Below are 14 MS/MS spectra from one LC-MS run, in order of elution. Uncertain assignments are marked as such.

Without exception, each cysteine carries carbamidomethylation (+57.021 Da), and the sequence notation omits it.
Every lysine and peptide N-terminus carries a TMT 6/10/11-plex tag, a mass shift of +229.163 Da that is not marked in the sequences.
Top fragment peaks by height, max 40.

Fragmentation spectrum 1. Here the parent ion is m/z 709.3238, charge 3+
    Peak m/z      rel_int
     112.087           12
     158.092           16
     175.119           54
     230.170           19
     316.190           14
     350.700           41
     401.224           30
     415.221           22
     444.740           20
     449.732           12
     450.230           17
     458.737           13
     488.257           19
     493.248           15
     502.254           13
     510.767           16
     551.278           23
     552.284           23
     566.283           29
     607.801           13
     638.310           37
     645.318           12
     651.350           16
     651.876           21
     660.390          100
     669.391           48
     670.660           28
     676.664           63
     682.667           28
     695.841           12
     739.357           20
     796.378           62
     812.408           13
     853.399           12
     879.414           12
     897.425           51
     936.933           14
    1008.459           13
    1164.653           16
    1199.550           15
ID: SRTGS(ph)ESSQTGTSTTSSR (prob. 90%)
Mods: phosphorylation on S5 | Molecular formula: C75[13C]4H138N26[15N]O39P | Intensity explained: 56% | Protein: Eukaryotic translation initiation factor 4B (EIF4B, P23588) | Measured neutral mass: 2124.950 Da
Annotated peaks: 112.087 is R-17 immonium, 158.092 is y1-17, 175.119 is y1, 230.170 is intact tag, 316.190 is b4^2, 350.700 is b5-98^2, 415.221 is b6-98^2, 450.230 is y4, 458.737 is b7-98^2, 502.254 is b8-98^2, 551.278 is y5, 566.283 is b9-98^2, 638.310 is y6, 645.318 is b11-98^2, 676.664 is precursor-98^3, 695.841 is b12-98^2, 739.357 is y7, 796.378 is y8, 879.414 is y9-18, 897.425 is y9, 1008.459 is y10-17, 1199.550 is y12

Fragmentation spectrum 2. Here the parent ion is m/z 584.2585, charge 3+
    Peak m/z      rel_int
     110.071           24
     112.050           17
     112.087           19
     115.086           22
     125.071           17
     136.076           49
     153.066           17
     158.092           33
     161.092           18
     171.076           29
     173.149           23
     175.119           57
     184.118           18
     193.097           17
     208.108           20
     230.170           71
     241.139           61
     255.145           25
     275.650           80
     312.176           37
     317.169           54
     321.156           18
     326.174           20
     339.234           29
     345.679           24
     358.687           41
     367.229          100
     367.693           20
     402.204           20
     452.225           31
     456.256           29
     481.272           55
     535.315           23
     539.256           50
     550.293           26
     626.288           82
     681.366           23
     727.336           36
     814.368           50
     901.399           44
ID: HNS(ph)TTSSTSSGGYR (prob. 95%)
Mods: phosphorylation on S3 | Molecular formula: C64[13C]4H109N21[15N]O30P | Intensity explained: 67% | Protein: Abl interactor 1 (ABI1, Q8IZP0) | Measured neutral mass: 1749.754 Da
Annotated peaks: 110.071 is H immonium, 112.087 is R-17 immonium, 136.076 is Y immonium, 158.092 is y1-17, 175.119 is y1, 184.118 is b1^2, 230.170 is intact tag, 241.139 is b2^2, 275.650 is b3-98^2, 321.156 is y2-17, 326.174 is b4-98^2, 339.234 is a1, 367.229 is b1, 452.225 is y4, 481.272 is b2, 539.256 is y5, 550.293 is b3-98, 626.288 is y6, 727.336 is y7, 814.368 is y8, 901.399 is y9

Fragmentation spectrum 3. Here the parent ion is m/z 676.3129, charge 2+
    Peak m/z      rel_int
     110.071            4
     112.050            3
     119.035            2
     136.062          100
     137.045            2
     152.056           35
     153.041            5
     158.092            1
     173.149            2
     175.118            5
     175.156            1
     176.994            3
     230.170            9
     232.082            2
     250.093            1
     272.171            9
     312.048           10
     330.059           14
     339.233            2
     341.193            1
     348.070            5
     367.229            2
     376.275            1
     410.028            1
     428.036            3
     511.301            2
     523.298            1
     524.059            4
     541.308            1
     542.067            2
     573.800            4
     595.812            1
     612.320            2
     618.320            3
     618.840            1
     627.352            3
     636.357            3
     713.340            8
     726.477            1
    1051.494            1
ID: HGSSDISS(ph)PR (prob. 80%) / HGSSDIS(ph)SPR (prob. 5%)
Too few site-determining ions to place the modification firmly.
Protein: BUD13 homolog (BUD13, Q9BRD0) | Measured neutral mass: 1350.611 Da
Annotated peaks for the leading candidate: 110.071 is H immonium, 158.092 is y1-17, 175.118 is y1, 230.170 is intact tag, 272.171 is y2, 339.233 is a1, 341.193 is y3-98, 367.229 is b1, 541.308 is y5-98, 713.340 is b5

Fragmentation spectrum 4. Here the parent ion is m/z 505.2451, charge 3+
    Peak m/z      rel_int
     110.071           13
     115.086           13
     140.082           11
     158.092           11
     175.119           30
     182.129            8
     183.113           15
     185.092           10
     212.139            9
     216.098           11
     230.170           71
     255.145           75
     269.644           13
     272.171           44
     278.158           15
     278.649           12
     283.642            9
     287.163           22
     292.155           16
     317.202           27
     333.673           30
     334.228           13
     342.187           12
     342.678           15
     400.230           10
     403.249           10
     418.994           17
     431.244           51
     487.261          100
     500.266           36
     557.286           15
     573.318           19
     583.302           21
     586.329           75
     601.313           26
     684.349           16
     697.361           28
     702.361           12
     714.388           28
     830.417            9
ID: SNS(ph)TTQVSQPR (prob. 80%) / SNST(ph)TQVSQPR (prob. 10%) / SNSTT(ph)QVSQPR (prob. 5%)
Too few site-determining ions to place the modification firmly.
Protein: Centrosomal protein of 131 kDa (CEP131, Q9UPN4) | Measured neutral mass: 1512.713 Da
Annotated peaks for the leading candidate: 158.092 is y1-17, 175.119 is y1, 216.098 is internal-SQ, 230.170 is intact tag, 255.145 is y2-17, 272.171 is y2, 317.202 is b1, 400.230 is y3, 403.249 is a2, 431.244 is b2, 487.261 is y4, 500.266 is b3-98, 586.329 is y5, 601.313 is b4-98, 697.361 is y6-17, 702.361 is b5-98, 714.388 is y6, 830.417 is b6-98

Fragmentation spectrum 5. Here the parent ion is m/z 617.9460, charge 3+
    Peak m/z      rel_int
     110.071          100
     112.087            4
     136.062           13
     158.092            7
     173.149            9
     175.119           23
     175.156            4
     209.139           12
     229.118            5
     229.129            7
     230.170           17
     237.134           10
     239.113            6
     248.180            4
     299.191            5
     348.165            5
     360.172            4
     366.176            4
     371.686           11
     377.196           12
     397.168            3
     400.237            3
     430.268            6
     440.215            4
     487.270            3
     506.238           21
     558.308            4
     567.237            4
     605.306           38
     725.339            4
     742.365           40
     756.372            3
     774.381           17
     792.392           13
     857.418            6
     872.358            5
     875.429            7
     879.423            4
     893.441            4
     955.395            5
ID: S(ph)TSATDTHHVEMAR (prob. 95%)
Mods: phosphorylation on S1 | Molecular formula: C69[13C]4H120N22[15N]O29PS | Intensity explained: 85% | Protein: Branched-chain alpha-ketoacid dehydrogenase kinase (BCKDK, O14874) | Measured neutral mass: 1850.816 Da
Annotated peaks: 110.071 is H immonium, 112.087 is R-17 immonium, 158.092 is y1-17, 175.119 is y1, 209.139 is internal-HV-28, 229.118 is internal-VE, 229.129 is y2-17, 230.170 is intact tag, 237.134 is internal-HV, 239.113 is internal-TH, 348.165 is internal-HVE-18, 360.172 is y3-17, 366.176 is internal-HVE, 371.686 is y6^2, 377.196 is y3, 397.168 is b1, 400.237 is b2-98, 440.215 is y7^2, 487.270 is b3-98, 506.238 is y4, 558.308 is b4-98, 567.237 is b3-18, 605.306 is y5, 725.339 is y6-17, 742.365 is y6, 774.381 is b6-98, 872.358 is b6, 875.429 is b7-98, 879.423 is y7, 955.395 is b7-18

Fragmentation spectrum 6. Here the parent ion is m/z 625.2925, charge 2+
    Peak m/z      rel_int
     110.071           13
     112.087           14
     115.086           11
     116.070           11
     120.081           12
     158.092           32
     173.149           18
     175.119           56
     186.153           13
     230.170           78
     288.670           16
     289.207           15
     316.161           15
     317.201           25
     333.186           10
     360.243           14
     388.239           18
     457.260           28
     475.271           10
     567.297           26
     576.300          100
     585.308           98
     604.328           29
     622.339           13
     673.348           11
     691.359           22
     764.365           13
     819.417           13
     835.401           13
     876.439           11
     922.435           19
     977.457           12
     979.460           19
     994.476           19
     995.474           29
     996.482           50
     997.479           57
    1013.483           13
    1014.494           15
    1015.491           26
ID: SASFS(ph)QGTR (prob. 99%)
Mods: phosphorylation on S5 | Molecular formula: C46[13C]4H82N14[15N]O20P | Intensity explained: 53% | Protein: GRB2-associated-binding protein 2 (GAB2, Q9UQC2) | Measured neutral mass: 1248.570 Da
Annotated peaks: 112.087 is R-17 immonium, 120.081 is F immonium, 158.092 is y1-17, 175.119 is y1, 230.170 is intact tag, 289.207 is a1, 316.161 is y3-17, 317.201 is b1, 333.186 is y3, 360.243 is a2, 388.239 is b2, 457.260 is b3-18, 475.271 is b3, 576.300 is precursor-98^2, 604.328 is b4-18, 622.339 is b4, 691.359 is b5-98, 764.365 is y7-98, 819.417 is b6-98, 835.401 is y8-98, 876.439 is b7-98

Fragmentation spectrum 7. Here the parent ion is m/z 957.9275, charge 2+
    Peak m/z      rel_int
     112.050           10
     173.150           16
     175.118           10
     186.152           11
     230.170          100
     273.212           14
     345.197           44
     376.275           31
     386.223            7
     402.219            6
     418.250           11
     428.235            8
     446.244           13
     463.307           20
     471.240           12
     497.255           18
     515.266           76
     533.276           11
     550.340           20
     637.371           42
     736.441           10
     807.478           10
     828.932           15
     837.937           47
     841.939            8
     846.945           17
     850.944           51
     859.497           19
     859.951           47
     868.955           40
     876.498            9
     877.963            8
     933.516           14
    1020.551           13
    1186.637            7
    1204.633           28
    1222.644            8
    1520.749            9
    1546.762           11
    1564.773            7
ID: DTS(ph)PSSGS(ph)AVSSSK (prob. 85%) / DTSPS(ph)SGS(ph)AVSSSK (prob. 15%)
Too few site-determining ions to place the modification firmly.
Mods: phosphorylation on S3 and phosphorylation on S8 | Molecular formula: C66[13C]8H127N17[15N]2O35P2 | Intensity explained: 52% | Protein: Periphilin-1 (PPHLN1, Q8NEY8) | Measured neutral mass: 1913.840 Da
Annotated peaks for the leading candidate: 230.170 is intact tag, 345.197 is b1, 376.275 is y1, 418.250 is a2, 428.235 is b2-18, 446.244 is b2, 463.307 is y2, 515.266 is b3-98, 550.340 is y3, 637.371 is y4, 736.441 is y5, 807.478 is y6, 876.498 is y7-98, 933.516 is y8-98, 1020.551 is y9-98, 1204.633 is y11-98

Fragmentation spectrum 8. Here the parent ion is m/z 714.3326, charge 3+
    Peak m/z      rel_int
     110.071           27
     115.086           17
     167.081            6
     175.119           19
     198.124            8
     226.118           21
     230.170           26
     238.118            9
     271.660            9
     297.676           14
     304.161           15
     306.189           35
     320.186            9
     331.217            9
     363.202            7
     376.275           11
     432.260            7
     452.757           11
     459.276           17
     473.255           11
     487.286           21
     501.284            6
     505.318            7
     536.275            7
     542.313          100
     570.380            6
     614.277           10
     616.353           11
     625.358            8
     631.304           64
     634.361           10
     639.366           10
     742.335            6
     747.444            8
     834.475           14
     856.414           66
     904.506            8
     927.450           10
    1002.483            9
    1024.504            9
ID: AGDTS(ph)DQEGHSLEEK (prob. 50%) / AGDT(ph)SDQEGHSLEEK (prob. 40%) / other (prob. 10%)
Too few site-determining ions to place the modification firmly.
Protein: ETS-related transcription factor Elf-4 (ELF4, Q99607) | Measured neutral mass: 2139.976 Da
Annotated peaks for the leading candidate: 110.071 is H immonium, 230.170 is intact tag, 376.275 is y1, 473.255 is b3, 505.318 is y2, 616.353 is y3-18, 634.361 is y3, 747.444 is y4, 834.475 is y5

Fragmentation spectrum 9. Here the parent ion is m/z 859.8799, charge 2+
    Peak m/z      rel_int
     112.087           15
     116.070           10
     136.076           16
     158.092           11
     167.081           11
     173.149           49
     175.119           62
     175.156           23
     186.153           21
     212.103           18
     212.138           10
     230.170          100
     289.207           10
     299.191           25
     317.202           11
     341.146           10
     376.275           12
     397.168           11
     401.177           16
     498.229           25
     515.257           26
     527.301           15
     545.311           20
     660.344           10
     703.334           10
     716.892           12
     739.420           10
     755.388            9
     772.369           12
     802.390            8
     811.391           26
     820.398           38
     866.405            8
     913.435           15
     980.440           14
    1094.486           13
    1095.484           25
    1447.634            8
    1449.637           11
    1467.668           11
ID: S(ph)LDNNYSTPNER (prob. 99%)
Mods: phosphorylation on S1 | Molecular formula: C65[13C]4H109N19[15N]O29P | Intensity explained: 47% | Protein: Catenin delta-1 (CTNND1, O60716) | Measured neutral mass: 1717.745 Da
Annotated peaks: 112.087 is R-17 immonium, 136.076 is Y immonium, 158.092 is y1-17, 175.119 is y1, 230.170 is intact tag, 341.146 is internal-PNE, 397.168 is b1, 401.177 is y3-17, 498.229 is y4-17, 515.257 is y4, 527.301 is b3-98, 703.334 is y6, 755.388 is b5-98, 866.405 is y7, 980.440 is y8, 1094.486 is y9

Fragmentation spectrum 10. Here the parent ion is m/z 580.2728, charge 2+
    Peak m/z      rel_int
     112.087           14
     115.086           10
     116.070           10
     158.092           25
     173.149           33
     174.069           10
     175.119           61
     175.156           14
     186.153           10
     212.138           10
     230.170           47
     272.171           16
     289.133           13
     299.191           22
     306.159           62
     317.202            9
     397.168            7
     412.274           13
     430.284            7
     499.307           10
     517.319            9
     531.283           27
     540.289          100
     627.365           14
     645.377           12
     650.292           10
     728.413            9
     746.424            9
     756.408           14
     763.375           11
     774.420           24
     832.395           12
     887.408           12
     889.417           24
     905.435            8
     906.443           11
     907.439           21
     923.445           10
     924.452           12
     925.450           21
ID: S(ph)LSQEMR (prob. 98%)
Mods: phosphorylation on S1 | Molecular formula: C41[13C]4H80N12[15N]O18PS | Intensity explained: 43% | Protein: FERM domain-containing protein 3 (FRMD3, A2A2Y4) | Measured neutral mass: 1158.531 Da
Annotated peaks: 112.087 is R-17 immonium, 158.092 is y1-17, 175.119 is y1, 230.170 is intact tag, 289.133 is y2-17, 306.159 is y2, 397.168 is b1, 412.274 is b2-98, 499.307 is b3-98, 531.283 is precursor-98^2, 627.365 is b4-98, 650.292 is y5, 756.408 is b5-98, 763.375 is y6

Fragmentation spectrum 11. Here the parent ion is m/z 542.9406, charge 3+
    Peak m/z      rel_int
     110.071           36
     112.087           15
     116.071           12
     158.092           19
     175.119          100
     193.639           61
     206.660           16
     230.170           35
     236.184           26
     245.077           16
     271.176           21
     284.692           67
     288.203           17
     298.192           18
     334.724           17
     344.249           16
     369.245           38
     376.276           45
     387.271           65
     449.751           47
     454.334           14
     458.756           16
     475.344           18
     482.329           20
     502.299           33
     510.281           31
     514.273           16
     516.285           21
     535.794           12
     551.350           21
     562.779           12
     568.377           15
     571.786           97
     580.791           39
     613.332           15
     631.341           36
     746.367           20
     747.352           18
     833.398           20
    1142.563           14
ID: RLS(ph)QSDEDVIR (prob. 99%)
Mods: phosphorylation on S3 | Molecular formula: C61[13C]4H113N19[15N]O26P | Intensity explained: 66% | Protein: WD repeat-containing protein 26 (WDR26, Q9H7D7) | Measured neutral mass: 1625.800 Da
Annotated peaks: 112.087 is R-17 immonium, 158.092 is y1-17, 175.119 is y1, 193.639 is b1^2, 230.170 is intact tag, 245.077 is internal-DE, 271.176 is y2-17, 284.692 is b3-98^2, 288.203 is y2, 387.271 is y3, 449.751 is b6-98^2, 482.329 is b2-17, 502.299 is y4, 510.281 is precursor-98^3, 514.273 is b7-98^2, 568.377 is b3-98, 571.786 is b8-98^2, 613.332 is y5-18, 631.341 is y5, 746.367 is y6, 833.398 is y7, 1142.563 is b8-98

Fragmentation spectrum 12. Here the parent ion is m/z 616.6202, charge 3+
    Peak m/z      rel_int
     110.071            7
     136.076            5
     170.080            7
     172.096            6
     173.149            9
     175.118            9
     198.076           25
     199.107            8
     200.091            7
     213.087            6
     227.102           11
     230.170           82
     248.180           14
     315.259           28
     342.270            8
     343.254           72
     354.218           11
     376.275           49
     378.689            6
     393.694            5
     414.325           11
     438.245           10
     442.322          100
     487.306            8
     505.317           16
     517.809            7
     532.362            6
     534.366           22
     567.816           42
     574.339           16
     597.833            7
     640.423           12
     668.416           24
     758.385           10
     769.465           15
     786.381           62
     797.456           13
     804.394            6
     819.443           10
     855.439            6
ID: IVPEEPS(ph)DS(ph)EK (prob. 99%)
Mods: phosphorylation on S7 and phosphorylation on S9 | Molecular formula: C68[13C]8H126N14[15N]2O32P2 | Intensity explained: 60% | Protein: Protein phosphatase 1 regulatory subunit 15B (PPP1R15B, Q5SWA1) | Measured neutral mass: 1846.839 Da
Annotated peaks: 199.107 is internal-PE-28, 227.102 is internal-PE, 230.170 is intact tag, 315.259 is a1, 343.254 is b1, 376.275 is y1, 414.325 is a2, 442.322 is b2, 487.306 is y2-18, 505.317 is y2, 574.339 is y3-98, 640.423 is a4, 668.416 is b4, 769.465 is a5, 797.456 is b5

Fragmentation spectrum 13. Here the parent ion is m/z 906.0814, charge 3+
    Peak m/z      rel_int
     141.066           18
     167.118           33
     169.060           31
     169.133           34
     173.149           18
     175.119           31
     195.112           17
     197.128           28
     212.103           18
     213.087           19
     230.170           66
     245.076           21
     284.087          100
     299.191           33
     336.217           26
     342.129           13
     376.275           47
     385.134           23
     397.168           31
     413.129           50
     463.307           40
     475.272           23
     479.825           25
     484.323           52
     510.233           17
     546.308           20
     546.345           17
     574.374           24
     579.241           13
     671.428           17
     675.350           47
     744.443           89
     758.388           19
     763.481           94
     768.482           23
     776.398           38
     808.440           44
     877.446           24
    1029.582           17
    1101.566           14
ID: SGTAETEPVEQDS(ph)SQPS(ph)LPLVR (prob. 55%) / SGTAETEPVEQDSS(ph)QPS(ph)LPLVR (prob. 30%)
Too few site-determining ions to place the modification firmly.
Protein: TP53-binding protein 1 (TP53BP1, Q12888) | Measured neutral mass: 2715.222 Da
Annotated peaks for the leading candidate: 175.119 is y1, 230.170 is intact tag, 475.272 is b3, 484.323 is y4, 546.308 is b4, 675.350 is b5, 758.388 is b6-18, 763.481 is y7-98, 776.398 is b6, 1101.566 is b9

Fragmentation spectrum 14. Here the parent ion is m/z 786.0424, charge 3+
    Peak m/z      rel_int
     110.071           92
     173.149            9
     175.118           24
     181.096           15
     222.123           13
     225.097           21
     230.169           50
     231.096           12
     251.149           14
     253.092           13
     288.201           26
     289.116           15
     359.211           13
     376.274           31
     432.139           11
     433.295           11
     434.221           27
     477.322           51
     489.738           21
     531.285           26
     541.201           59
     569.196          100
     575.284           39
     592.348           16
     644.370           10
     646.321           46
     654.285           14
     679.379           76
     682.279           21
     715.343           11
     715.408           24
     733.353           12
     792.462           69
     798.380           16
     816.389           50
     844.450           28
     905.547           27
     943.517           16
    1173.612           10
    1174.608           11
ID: ESEAST(ph)PTATEVEALGGELR (prob. 90%) / ESEASTPT(ph)ATEVEALGGELR (prob. 5%)
Too few site-determining ions to place the modification firmly.
Mods: phosphorylation on T6 | Molecular formula: C92[13C]4H160N24[15N]O41P | Intensity explained: 34% | Protein: FERM domain-containing protein 5 (FRMD5, Q7Z6J6) | Measured neutral mass: 2355.105 Da
Annotated peaks for the leading candidate: 175.118 is y1, 230.169 is intact tag, 288.201 is y2, 359.211 is b1, 531.285 is y5, 575.284 is b3, 644.370 is y6, 646.321 is b4, 715.343 is b5-18, 715.408 is y7, 733.353 is b5, 816.389 is b6-98, 844.450 is y8, 943.517 is y9, 1173.612 is y11, 1174.608 is y11 M+1

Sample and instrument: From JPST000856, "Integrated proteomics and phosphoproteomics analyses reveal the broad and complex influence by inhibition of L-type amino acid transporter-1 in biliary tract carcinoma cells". Sample source (organism): Homo sapiens. Recorded for this sample: strain: HuCCT1; material: biliary tract cancer cells; extract: IMAC phosphopeptide enrichment. The proteins underwent trypsin digestion. Acquisition was done on Q Exactive.